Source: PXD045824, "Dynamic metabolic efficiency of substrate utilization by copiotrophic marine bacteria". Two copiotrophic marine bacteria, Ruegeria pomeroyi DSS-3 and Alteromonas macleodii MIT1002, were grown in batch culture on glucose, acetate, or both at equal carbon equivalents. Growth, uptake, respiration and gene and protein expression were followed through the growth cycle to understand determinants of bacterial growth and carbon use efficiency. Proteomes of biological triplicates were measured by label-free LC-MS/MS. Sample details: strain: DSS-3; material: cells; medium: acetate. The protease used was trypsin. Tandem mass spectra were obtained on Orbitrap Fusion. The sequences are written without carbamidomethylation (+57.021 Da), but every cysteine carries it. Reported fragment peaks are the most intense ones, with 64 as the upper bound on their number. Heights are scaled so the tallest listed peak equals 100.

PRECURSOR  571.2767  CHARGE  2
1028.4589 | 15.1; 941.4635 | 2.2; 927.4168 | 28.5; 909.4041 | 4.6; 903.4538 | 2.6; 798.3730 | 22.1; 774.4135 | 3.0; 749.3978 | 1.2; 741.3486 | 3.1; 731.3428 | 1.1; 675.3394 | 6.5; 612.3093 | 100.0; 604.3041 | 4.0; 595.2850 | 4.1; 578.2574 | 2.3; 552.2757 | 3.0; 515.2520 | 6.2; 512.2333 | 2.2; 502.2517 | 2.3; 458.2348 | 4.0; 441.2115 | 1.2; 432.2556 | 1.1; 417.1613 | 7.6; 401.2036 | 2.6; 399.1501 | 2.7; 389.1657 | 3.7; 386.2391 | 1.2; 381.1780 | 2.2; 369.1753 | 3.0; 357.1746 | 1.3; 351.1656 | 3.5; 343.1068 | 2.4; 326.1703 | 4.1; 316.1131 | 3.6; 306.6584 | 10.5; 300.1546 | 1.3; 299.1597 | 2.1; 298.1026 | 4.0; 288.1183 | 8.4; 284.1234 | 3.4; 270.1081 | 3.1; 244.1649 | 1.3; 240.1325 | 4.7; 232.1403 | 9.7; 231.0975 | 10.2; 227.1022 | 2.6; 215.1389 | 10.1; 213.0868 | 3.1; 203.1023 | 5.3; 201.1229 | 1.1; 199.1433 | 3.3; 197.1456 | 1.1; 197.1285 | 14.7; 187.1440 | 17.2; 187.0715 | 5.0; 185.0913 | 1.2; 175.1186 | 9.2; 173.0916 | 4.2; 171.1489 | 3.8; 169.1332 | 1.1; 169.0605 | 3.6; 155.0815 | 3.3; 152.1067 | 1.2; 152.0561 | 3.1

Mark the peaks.
175.1186 y1
232.1403 y2
458.2348 y4
515.2520 y5
612.3093 y6
306.6584 y6++
741.3486 y7
798.3730 y8
927.4168 y9
1028.4589 y10
215.1389 b2
401.2036 b4
441.2115 y4-NH3
595.2850 y6-NH3
909.4041 y9-H2O
197.1285 b2-H2O
326.1703 b3-H2O
512.2333 b5-H2O
187.1440 a2
155.0815 int(PG)
169.0605 int(EG-H2O)
187.0715 int(EG)
203.1023 int(TE-CO)
213.0868 int(TE-H2O)
227.1022 int(EP)
231.0975 int(TE)
270.1081 int(TEG-H2O)
284.1234 int(GEP)
288.1183 int(TEG)
298.1026 int(EGE-H2O)
316.1131 int(EGE)
381.1780 int(EPGP)
417.1613 int(TEGE)

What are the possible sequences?
- ITEGEPGPEGR (high, 99%)

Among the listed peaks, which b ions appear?
b2 and b4.

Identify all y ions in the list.
y1, y2, y4, y5, y6, y7, y8, y9 and y10.

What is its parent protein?
DNA repair protein RecN (recN, Q5LU51, Ruegeria pomeroyi), residues 395 to 405.

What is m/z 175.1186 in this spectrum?
Peak m/z 175.1186 -> y1: the last residue (R), charge 1+.